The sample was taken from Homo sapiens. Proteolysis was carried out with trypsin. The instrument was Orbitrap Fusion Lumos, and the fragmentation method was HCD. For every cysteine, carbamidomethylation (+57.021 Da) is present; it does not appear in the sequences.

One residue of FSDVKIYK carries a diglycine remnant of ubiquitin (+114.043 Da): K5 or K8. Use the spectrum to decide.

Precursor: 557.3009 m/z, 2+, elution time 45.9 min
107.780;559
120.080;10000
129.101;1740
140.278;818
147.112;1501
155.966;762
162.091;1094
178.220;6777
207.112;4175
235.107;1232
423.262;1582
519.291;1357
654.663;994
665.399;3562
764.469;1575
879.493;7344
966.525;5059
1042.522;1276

The modification lies on K5, hence FSDVK(gg)IYK. With the modification on K5 there is a fit to y(1)+ at 147.112 and y(3)+ at 423.262; with it on K8 there is not.

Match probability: 99%
Peaks accounted for: Imm-F (120.080), y(6)+ (879.493), y(7)+ (966.525), a(2)+ (207.112), y(4)+ (665.399), y(1)-H2O+ (129.101), y(3)+ (423.262), y(5)+ (764.469), y(1)+ (147.112), internal-K(gg)IY (519.291), b(2)+ (235.107)